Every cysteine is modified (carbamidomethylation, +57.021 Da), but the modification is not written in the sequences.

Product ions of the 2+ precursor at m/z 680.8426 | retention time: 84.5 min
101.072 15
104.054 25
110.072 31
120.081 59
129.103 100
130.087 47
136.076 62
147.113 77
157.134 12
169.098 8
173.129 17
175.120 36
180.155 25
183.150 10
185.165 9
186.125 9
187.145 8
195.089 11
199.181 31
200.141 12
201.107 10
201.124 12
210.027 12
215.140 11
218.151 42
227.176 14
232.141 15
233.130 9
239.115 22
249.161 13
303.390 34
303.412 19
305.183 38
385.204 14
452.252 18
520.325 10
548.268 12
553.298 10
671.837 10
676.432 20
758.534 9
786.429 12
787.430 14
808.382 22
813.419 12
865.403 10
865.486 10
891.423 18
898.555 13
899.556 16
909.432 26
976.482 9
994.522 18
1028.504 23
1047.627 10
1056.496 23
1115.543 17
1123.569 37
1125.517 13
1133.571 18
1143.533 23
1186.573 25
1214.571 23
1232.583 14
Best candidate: PMRYPYTFSAK (0.99)
Modified residues: none; Intensity explained: 57%; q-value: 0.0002; Species: Drosophila melanogaster; Observed mass: 1359.671 Da; Order not fixed by the main ion series: P1-R3, P5-Y6
Interpreted peaks: {"y1": 147.113, "y2": 218.151, "y3": 305.183, "y4": 452.252, "y5": 553.298, "y7": 813.419, "y8": 976.482, "b3": 385.204, "b4": 548.268, "b6": 808.382, "b7": 909.432, "b8": 1056.496, "b9": 1143.533, "b10": 1214.571, "y1-H2O": 129.103, "y1-NH3": 130.087, "y2-H2O": 200.141, "y2-NH3": 201.124, "b7-H2O": 891.423, "b9-H2O": 1125.517, "a2": 201.107, "a8": 1028.504, "a9": 1115.543, "a10": 1186.573, "precursor-H2O++": 671.837, "M immonium": 104.054, "F immonium": 120.081, "Y immonium": 136.076}

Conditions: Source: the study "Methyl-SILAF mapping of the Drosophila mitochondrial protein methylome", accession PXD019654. The analysed material came from Drosophila melanogaster. Digested with trypsin. Which fragmentation method? HCD.